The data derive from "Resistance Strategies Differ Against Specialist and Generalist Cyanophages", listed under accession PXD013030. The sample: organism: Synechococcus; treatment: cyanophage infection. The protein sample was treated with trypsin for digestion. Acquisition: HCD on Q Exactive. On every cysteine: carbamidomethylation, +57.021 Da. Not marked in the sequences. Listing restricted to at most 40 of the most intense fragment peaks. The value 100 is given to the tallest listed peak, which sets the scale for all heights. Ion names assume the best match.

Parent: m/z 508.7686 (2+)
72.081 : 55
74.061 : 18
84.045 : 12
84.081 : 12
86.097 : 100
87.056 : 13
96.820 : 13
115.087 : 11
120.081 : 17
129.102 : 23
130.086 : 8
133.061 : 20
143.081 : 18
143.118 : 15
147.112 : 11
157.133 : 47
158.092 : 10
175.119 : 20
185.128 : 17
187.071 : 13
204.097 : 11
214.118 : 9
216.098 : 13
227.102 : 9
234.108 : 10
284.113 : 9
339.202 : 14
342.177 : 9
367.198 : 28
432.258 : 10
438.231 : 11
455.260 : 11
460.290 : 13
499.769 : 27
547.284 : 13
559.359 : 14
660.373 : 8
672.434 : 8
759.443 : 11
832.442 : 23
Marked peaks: 175.119 -> y1; 432.258 -> y4; 547.284 -> y5; 660.373 -> y6; 759.443 -> y7; 158.092 -> y1-NH3; 499.769 -> prec-H2O^2; 72.081 -> imm. V; 84.045 -> imm. E-H2O; 86.097 -> imm. L/I
What it could be:
1. QEVLDVASR (90%)
Mods: none | Chemical formula: C42H73N13O16 | Theoretical neutral mass: 1015.5298 Da | Precursor error: -7.1 ppm | Explained intensity: 37% | Cleavages seen: 5 of 8 | Stretches of unproven order: Q1-E2, V6-S8